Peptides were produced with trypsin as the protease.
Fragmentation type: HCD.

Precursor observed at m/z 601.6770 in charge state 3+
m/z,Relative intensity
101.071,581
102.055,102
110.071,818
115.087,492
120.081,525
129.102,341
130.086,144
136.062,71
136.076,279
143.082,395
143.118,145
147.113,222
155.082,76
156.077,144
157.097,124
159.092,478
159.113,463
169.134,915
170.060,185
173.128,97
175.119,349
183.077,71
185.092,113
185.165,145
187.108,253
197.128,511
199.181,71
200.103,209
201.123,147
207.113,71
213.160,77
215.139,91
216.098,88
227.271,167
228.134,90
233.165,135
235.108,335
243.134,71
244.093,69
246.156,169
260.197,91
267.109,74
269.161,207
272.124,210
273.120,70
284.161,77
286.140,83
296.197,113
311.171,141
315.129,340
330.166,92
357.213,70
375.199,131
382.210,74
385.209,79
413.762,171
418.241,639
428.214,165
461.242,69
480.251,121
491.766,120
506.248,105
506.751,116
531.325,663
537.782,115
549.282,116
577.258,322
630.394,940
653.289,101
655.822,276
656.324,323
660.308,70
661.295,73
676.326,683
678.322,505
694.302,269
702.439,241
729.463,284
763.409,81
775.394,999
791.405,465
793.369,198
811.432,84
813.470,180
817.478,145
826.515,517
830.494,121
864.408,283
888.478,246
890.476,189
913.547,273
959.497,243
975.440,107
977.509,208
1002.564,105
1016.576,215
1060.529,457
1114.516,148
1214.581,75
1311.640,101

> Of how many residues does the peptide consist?
Residue count: 17.

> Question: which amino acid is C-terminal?
Arginine, R.

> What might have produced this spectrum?
  NPSHLEIVSPVVIGSVR, firm, 99%

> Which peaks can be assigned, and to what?
y6 = 630.394, imm. H = 110.071, y5 = 531.325, y4 = 418.241, y8 = 826.515, b6 = 678.322, b7 = 791.405, y1 = 175.119, y7 = 729.463, y9 = 913.547, b9-H2O = 959.497, b9 = 977.509, b8 = 890.476, y8++ = 413.762, b9-H2O++ = 480.251, b5 = 549.282, b10++ = 537.782, int. PVV = 296.197, imm. E = 102.055, a7 = 763.409, int. VSP = 284.161, b6-NH3 = 661.295, b6-H2O = 660.308, int. VIGS = 357.213